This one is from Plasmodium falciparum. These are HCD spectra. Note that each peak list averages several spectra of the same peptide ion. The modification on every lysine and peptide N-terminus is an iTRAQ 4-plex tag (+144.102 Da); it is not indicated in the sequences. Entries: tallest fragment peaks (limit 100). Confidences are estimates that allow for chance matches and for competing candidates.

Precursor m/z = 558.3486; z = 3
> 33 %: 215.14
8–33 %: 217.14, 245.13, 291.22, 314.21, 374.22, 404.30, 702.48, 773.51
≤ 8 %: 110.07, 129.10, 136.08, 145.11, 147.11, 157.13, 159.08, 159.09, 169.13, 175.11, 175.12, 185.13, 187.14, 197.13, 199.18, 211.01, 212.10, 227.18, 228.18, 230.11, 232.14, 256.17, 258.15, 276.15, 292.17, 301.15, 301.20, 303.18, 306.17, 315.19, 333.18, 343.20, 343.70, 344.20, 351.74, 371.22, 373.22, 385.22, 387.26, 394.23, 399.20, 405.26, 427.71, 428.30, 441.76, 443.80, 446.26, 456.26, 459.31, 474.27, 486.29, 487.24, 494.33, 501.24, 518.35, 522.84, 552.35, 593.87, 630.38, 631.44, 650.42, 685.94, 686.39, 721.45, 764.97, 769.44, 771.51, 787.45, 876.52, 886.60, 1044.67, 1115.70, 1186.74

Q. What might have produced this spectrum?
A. SAALAAGTIAAIAKR (prob. 0.99)

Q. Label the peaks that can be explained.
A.
* 145.11 = intact tag
* 175.12 = y1
* 212.10 = internal-AGT-H2O
* 230.11 = internal-AGT
* 232.14 = b1
* 256.17 = internal-AAL
* 301.15 = internal-AAGT
* 303.18 = b2
* 343.20 = internal-AGTI
* 351.74 = y5²⁺
* 374.22 = b3
* 387.26 = y6²⁺
* 443.80 = y7²⁺
* 494.33 = y8²⁺
* 518.35 = y3
* 522.84 = y9²⁺
* 552.35 = precursor-H2O³⁺
* 593.87 = y11²⁺
* 631.44 = y4
* 650.42 = y12²⁺
* 685.94 = y13²⁺
* 686.39 = b7
* 702.48 = y5
* 721.45 = y14²⁺
* 769.44 = b8-H2O
* 773.51 = y6
* 787.45 = b8
* 886.60 = y7
* 1044.67 = y9
* 1115.70 = y10
* 1186.74 = y11

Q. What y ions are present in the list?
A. y1, y3, y4, y5, y6, y7, y8, y9, y10, y11, y12, y13 and y14.